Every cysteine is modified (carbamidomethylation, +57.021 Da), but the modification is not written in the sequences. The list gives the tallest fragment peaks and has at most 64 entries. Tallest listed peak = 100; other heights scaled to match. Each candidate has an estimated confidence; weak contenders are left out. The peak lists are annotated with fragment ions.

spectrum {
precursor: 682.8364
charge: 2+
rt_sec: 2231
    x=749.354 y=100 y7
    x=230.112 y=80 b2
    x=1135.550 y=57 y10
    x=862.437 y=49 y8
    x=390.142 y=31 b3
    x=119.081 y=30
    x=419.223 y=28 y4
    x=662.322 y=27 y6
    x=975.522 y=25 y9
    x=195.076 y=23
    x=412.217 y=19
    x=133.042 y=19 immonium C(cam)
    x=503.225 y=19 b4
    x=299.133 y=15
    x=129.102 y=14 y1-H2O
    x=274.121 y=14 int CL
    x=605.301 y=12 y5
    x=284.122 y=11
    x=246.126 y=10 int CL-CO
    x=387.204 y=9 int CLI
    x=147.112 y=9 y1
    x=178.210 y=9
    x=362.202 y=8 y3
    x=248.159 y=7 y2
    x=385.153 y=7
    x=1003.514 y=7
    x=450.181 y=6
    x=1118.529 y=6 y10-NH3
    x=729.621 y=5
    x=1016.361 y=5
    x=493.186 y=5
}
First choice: TQCLISGWGNTK, probability 0.99
Mods: only the fixed ones | Chemical formula: C58H93N17O19S | Calculated mass: 1363.6554 Da | Precursor mass error: +2.1 ppm | Matched intensity: 79% | Cleavages seen: 10 of 11 | Observed mass: 1363.658 Da | Specificity: one end was not made by the enzyme | Stretches of unproven order: T1-Q2

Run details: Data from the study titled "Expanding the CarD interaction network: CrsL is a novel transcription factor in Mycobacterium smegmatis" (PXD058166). Sample organism: Mycolicibacterium smegmatis. Sample conditions: material: cells; genotype: CarD-FLAG; treatment: anhydrotetracycline induction; dose: 1 ng/mL anhydrotetracycline; time: exponential phase (6 h); medium: Middlebrook 7H9 with 0.2% glycerol and 0.05% Tween 80; extract: anti-FLAG immunoprecipitation eluate. Proteolysis: trypsin. Tandem mass spectra were obtained on Orbitrap Fusion Lumos by means of HCD fragmentation.